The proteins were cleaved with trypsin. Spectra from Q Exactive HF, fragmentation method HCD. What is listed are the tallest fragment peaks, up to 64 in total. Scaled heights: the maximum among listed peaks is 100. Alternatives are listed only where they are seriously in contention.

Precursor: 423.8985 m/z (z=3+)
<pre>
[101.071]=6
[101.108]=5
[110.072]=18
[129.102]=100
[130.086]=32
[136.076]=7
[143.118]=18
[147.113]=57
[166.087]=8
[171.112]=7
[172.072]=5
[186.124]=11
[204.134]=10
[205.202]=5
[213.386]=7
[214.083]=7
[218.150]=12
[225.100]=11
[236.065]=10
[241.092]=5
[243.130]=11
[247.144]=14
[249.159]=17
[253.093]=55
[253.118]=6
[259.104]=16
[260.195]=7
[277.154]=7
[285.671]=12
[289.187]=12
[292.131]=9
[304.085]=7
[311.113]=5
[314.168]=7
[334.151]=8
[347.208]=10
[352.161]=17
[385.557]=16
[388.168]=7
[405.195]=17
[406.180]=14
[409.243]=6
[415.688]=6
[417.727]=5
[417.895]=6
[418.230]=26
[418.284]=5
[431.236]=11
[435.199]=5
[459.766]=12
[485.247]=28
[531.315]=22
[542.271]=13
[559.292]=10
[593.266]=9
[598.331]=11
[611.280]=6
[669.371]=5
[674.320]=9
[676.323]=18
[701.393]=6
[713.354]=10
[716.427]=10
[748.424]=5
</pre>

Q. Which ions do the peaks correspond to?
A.
y1	147.113
y2	218.150
y3	289.187
y4	418.230
y5	531.315
y7	716.427
y8++	409.243
y9++	459.766
y11+++	385.557
b2	253.093
b3	352.161
b6	611.280
y1-H2O	129.102
y1-NH3	130.086
b3-H2O	334.151
b4-H2O	435.199
b6-H2O	593.266
b8-H2O++	417.727
a2	225.100
prec-H2O+++	417.895
immonium K	101.108
immonium H	110.072

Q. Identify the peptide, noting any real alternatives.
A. DHVTTGKLEAAK (prob. 99%)
Apparently also in the isolation window: VRNDLDQQQR (3+), giving y3 431.236, b4 485.247, y4 559.292, b5 598.331, y5 674.320, b6 713.354